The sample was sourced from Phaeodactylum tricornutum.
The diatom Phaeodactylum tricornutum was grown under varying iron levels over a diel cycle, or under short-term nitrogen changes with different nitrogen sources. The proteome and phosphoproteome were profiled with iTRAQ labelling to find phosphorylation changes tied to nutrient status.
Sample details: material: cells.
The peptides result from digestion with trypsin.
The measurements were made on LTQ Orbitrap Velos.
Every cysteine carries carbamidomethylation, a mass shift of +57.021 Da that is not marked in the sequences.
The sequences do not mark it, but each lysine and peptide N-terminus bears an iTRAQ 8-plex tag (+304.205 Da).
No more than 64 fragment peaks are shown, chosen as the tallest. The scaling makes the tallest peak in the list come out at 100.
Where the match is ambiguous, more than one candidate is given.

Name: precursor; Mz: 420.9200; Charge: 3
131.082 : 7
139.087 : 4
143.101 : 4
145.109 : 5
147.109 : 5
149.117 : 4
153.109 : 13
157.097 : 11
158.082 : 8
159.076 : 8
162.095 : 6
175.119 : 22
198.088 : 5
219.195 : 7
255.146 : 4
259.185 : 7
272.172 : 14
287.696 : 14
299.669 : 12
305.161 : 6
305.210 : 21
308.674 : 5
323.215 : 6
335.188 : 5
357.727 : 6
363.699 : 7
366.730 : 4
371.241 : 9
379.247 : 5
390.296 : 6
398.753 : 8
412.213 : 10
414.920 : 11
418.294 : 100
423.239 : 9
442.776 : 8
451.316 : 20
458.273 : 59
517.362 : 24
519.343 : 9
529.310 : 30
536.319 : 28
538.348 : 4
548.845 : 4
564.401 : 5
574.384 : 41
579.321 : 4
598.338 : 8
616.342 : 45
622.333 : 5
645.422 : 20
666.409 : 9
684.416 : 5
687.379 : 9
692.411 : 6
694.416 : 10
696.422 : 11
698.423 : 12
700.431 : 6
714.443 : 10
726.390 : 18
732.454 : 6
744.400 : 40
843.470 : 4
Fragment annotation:
m/z 131.082: int. AS-CO
m/z 157.097: int. VG
m/z 159.076: int. AS
m/z 175.119: y1
m/z 255.146: y2-NH3
m/z 272.172: y2
m/z 299.669: y6-H2O²⁺
m/z 305.210: cleaved tag
m/z 308.674: y6²⁺
m/z 335.188: y7-H2O²⁺
m/z 363.699: y8-H2O²⁺
m/z 371.241: y3
m/z 414.920: p-H2O³⁺
m/z 418.294: b1
m/z 458.273: y4
m/z 517.362: b2
m/z 529.310: y5
m/z 574.384: b3
m/z 598.338: y6-H2O
m/z 616.342: y6
m/z 645.422: b4
m/z 687.379: y7
m/z 714.443: b5-H2O
m/z 726.390: y8-H2O
m/z 732.454: b5
m/z 744.400: y8
m/z 843.470: y9
Proposed peptide: IVGASASVPR (confidence 0.90)
Chemical formula: C48[13C]7H97N16[15N]O16; Error: -9.7 ppm; Bonds covered: 9 of 9; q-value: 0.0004; Protein match: tRNA/rRNA methyltransferase SpoU type domain-containing protein (PTTT1_LOCUS50057, A0A8J9X8N8); Position in protein: 128-137; Organism: Phaeodactylum tricornutum; Measured neutral mass: 1259.738 Da